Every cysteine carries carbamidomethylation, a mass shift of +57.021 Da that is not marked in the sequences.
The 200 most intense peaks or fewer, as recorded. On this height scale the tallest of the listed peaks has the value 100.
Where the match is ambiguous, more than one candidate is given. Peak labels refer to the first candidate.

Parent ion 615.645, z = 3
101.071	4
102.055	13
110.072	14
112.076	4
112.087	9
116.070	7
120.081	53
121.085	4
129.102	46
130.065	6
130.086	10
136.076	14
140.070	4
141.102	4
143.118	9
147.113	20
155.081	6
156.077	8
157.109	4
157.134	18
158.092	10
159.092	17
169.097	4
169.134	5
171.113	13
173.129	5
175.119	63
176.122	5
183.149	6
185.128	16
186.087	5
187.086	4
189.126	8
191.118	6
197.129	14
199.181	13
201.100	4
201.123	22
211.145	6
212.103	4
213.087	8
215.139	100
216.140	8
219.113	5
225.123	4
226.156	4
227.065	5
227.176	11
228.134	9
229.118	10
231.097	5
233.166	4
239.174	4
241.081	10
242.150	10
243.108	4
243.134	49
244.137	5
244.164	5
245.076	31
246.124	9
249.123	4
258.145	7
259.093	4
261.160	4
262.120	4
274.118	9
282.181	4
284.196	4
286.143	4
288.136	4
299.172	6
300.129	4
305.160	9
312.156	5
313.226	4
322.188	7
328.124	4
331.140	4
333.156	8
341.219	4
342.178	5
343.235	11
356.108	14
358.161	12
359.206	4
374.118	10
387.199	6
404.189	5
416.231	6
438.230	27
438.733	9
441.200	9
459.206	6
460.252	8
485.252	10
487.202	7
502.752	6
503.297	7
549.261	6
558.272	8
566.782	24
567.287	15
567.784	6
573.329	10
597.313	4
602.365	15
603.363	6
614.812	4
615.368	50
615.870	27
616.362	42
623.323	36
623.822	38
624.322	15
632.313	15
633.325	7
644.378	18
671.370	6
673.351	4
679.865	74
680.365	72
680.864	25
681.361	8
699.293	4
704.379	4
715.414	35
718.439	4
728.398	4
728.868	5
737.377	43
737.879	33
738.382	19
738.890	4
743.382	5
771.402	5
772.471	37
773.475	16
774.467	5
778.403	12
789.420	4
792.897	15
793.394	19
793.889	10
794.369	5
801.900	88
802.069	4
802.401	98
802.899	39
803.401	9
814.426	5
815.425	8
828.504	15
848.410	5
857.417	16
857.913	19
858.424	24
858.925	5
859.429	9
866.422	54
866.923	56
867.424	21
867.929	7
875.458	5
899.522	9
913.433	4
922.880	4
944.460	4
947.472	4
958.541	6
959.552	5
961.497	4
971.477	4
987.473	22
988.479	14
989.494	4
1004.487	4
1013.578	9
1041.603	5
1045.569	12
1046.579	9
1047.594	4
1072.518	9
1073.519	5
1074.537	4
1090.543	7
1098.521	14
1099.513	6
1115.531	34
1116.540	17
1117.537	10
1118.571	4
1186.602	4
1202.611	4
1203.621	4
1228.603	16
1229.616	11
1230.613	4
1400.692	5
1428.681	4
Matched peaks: 175.119 is y1, 322.188 is y2, 485.252 is y3, 632.313 is y4, 875.458 is y6, 438.230 is y6++, 1004.487 is y7, 502.752 is y7++, 566.782 is y8++, 623.323 is y9++, 679.865 is y10++, 737.377 is y11++, 801.900 is y12++, 866.422 is y13++, 243.134 is b2, 487.202 is b4, 157.109 is y1-H2O, 158.092 is y1-NH3, 305.160 is y2-NH3, 771.402 is y5-NH3, 858.424 is y6-NH3, 987.473 is y7-NH3, 1115.531 is y8-NH3, 558.272 is y8-NH3++, 1228.603 is y9-NH3, 728.868 is y11-NH3++, 792.897 is y12-H2O++, 857.417 is y13-H2O++, 857.913 is y13-NH3++, 225.123 is b2-H2O, 215.139 is a2, 459.206 is a4, 199.181 is int. II-CO, 201.123 is int. DI-CO, 227.065 is int. ED-H2O, 227.176 is int. II, 229.118 is int. DI, 231.097 is int. EE-CO, 241.081 is int. EE-H2O, 242.150 is int. IQ, 245.076 is int. ED, 259.093 is int. EE, 356.108 is int. EED-H2O, 358.161 is int. EDI, 374.118 is int. EED, 101.071 is immonium Q, 102.055 is immonium E, 112.087 is immonium R-NH3, 120.081 is immonium F, 136.076 is immonium Y, 121.085 is immonium F M+1, 176.122 is y1 M+1, 216.140 is a2 M+1, 244.137 is b2 M+1, 438.733 is y6++ M+1, 567.287 is y8++ M+1, 567.784 is y8++ M+2, 623.822 is y9++ M+1, 624.322 is y9++ M+2, 680.365 is y10++ M+1, 680.864 is y10++ M+2, 681.361 is y10++ M+3, 737.879 is y11++ M+1, 738.382 is y11++ M+2, 793.394 is y12-H2O++ M+1, 793.889 is y12-H2O++ M+2, 802.401 is y12++ M+1, 802.899 is y12++ M+2, 803.401 is y12++ M+3, 859.429 is y6-NH3 M+1, 866.923 is y13++ M+1, 867.424 is y13++ M+2, 867.929 is y13++ M+3, 988.479 is y7-NH3 M+1, 1116.540 is y8-NH3 M+1, 1117.537 is y8-NH3 M+2, 1229.616 is y9-NH3 M+1, 1230.613 is y9-NH3 M+2
Candidate peptides:
  LEEDIIQESRFYFR (confidence 99%)
Mods: none | Molecular formula: C84H125N21O26 | Monoisotopic mass: 1843.9105 Da | Matched intensity: 62% | Order taken from the database: S9-R10

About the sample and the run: Sample conditions: run type: standard. Fragmentation used: HCD. Material: synthetic peptides.